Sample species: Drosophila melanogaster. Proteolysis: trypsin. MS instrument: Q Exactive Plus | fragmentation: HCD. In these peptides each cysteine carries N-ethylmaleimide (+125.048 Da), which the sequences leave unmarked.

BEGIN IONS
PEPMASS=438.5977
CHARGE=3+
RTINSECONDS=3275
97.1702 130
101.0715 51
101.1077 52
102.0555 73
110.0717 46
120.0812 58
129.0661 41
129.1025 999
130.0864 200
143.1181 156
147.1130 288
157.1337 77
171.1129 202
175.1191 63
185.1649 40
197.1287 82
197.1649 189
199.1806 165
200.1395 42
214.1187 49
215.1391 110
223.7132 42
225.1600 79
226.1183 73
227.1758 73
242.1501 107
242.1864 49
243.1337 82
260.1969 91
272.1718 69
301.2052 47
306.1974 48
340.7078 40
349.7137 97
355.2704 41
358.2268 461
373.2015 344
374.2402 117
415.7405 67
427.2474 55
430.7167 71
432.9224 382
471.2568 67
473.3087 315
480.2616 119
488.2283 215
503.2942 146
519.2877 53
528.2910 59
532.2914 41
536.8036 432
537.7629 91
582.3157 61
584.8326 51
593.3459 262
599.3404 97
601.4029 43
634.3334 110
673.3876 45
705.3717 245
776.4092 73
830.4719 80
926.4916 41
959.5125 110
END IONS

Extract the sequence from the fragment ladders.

The neutral mass is 1312.771 Da for the 3+ precursor at m/z 438.5977.

From a start of water plus a proton (19.018), the y ions read from the C-terminal end:
y1 147.1130: +128.0952 = K
y2 260.1969: +113.0839 = L/I
y3 374.2402: +114.0433 = N
y4 473.3087: +99.0685 = V
y5 601.4029: +128.0942 = K
y7 830.4719: +229.0690 = a gap that may be D + N (this step gives no order)
y8 959.5125: +129.0406 = E
Delta (MH+ - last y): 354.27 = a gap that this step does not resolve

For the b series, read from the N-terminus and start from a proton (1.007):
b2 242.1864: +241.1791 = a gap that may be K + L/I (this step gives no order)
b3 355.2704: +113.0840 = L/I
b5 599.3404: +244.0700 = a gap that may be D + E, or M(+15.99) + P (this step gives no order)

Joining the ladders at b 599.3404 and y 830.4719: 115.03 = D
Joining the ladders at b 599.3404 and y 601.4029: 114.04 = N

From these steps alone: (241.1791 Da)LEDNKVNLK. Each L may be isoleucine.

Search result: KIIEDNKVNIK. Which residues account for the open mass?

KI weighs 241.179, for the gap of 241.1791.
Peptide mass: 1312.771 Da (calculated).

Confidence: 0.99
Explained peaks: y1 (147.1130) | y2 (260.1969) | y3 (374.2402) | y4 (473.3087) | y5 (601.4029) | y5++ (301.2052) | y6++ (358.2268) | y7 (830.4719) | y7++ (415.7405) | y8 (959.5125) | y8++ (480.2616) | y9++ (536.8036) | y10++ (593.3459) | b2 (242.1864) | b3 (355.2704) | b5 (599.3404) | y1-H2O (129.1025) | y1-NH3 (130.0864) | y6-NH3++ (349.7137) | y8-H2O++ (471.2568) | y9-NH3++ (528.2910) | y10-NH3++ (584.8326) | b2-NH3 (225.1600) | b5-NH3 (582.3157) | b9-NH3++ (519.2877) | a1 (101.1077) | precursor-NH3+++ (432.9224) | int II-CO (199.1806) | int VN (214.1187) | int IE-CO (215.1391) | int II (227.1758) | int IE (243.1337) | imm E (102.0555)